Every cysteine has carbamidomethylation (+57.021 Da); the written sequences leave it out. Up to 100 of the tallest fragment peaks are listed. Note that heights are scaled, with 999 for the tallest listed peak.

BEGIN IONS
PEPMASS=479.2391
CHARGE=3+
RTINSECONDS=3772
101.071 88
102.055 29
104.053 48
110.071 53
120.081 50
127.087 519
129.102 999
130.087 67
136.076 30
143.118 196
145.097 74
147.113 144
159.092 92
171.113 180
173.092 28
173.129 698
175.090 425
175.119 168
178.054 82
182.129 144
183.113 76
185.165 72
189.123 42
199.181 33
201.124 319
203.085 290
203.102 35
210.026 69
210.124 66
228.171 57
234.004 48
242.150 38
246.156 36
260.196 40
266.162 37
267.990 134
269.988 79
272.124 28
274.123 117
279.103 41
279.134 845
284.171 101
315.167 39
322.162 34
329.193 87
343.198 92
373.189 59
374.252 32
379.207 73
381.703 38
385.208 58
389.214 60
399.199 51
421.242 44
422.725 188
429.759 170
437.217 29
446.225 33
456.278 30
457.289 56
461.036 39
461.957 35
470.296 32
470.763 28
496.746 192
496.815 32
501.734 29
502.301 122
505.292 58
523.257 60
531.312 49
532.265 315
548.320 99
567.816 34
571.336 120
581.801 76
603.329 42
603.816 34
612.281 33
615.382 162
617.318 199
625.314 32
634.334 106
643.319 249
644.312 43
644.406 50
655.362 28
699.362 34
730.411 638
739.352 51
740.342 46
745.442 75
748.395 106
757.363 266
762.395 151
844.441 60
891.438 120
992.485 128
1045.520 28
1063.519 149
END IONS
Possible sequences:
1. AMAVATEQEMKAR | 99%
Modifications: none
Elemental formula: C58H102N18O20S2
Calculated monoisotopic mass: 1434.6959 Da
Share of listed intensity explained: 26%
Backbone bonds with an ion: 11 of 12
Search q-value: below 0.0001
Observed mass: 1434.695 Da
Residues the ladder does not order: A1-M2
Peak labels:
- 175.090: a2
- 532.265: y9++
- 203.085: b2
- 617.318: y11++
- 496.746: y8++
- 175.119: y1
- 762.395: y6
- 1063.519: y9
- 992.485: y8
- 891.438: y7
- 274.123: b3
- 634.334: y5
- 343.198: internal AVAT
- 101.071: imm(Q)
- 581.801: y10++
- 523.257: y9-H2O++
- 373.189: b4
- 505.292: y4
- 104.053: imm(M)
- 242.150: internal AVA
- 381.703: y6++
- 246.156: y2
- 446.225: y7++
- 374.252: y3
- 437.217: y7-H2O++
- 102.055: imm(E)
- 1045.520: y9-H2O

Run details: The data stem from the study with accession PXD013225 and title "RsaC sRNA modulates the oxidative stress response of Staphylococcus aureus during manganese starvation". Sample from Staphylococcus aureus. Sample details: material: cytoplasmic proteins; method: label-free nanoLC-MS/MS. The digest was prepared with trypsin.